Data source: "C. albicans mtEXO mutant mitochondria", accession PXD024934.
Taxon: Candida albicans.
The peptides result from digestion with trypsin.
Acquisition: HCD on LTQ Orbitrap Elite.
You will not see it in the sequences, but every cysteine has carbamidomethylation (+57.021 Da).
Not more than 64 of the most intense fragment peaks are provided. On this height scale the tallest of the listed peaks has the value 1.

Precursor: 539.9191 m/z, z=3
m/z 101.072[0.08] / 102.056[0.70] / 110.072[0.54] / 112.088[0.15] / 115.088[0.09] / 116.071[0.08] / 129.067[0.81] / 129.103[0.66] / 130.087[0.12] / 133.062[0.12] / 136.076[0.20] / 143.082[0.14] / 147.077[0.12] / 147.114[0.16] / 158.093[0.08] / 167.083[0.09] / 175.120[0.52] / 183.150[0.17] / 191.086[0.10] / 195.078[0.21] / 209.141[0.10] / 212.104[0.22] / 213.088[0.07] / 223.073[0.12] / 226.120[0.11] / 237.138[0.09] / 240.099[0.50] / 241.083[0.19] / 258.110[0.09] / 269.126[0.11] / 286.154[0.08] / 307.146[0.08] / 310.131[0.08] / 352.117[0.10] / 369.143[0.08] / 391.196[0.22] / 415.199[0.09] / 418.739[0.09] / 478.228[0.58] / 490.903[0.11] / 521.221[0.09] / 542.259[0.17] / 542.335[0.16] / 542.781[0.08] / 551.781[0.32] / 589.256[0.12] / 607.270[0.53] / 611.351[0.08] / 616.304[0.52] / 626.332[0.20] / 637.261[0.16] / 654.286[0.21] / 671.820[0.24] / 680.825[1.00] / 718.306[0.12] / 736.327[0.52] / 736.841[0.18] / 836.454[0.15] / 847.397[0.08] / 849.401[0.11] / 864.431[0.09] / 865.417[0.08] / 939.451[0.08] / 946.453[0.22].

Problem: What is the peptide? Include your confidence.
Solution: EQEERPLEESSER
Est. probability: 99%

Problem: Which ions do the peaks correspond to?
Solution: imm. Q (101.072), a1 (102.056), imm. R-NH3 (112.088), y1-NH3 (158.093), y1 (175.120), b2-H2O (240.099), b2-NH3 (241.083), b2 (258.110), y2-H2O (286.154), b3-H2O (369.143), y3 (391.196), internal EER (415.199), y4 (478.228), y9-H2O²⁺ (542.781), y9²⁺ (551.781), y5-H2O (589.256), y5 (607.270), y10²⁺ (616.304), b5-H2O (654.286), y11-H2O²⁺ (671.820), y11²⁺ (680.825), y6-H2O (718.306), y7 (849.401), b7-H2O (864.431), b7-NH3 (865.417), y8 (946.453)

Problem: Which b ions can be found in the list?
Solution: b2.

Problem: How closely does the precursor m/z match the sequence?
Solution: Theoretical m/z = 539.9165, thus error = +4.7 ppm.

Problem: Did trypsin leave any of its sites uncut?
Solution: The peptide contains none.

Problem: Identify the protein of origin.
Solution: Early meiotic induction protein 1 (CAALFM_C205020WA, Q59ZI6), residues 95 to 107.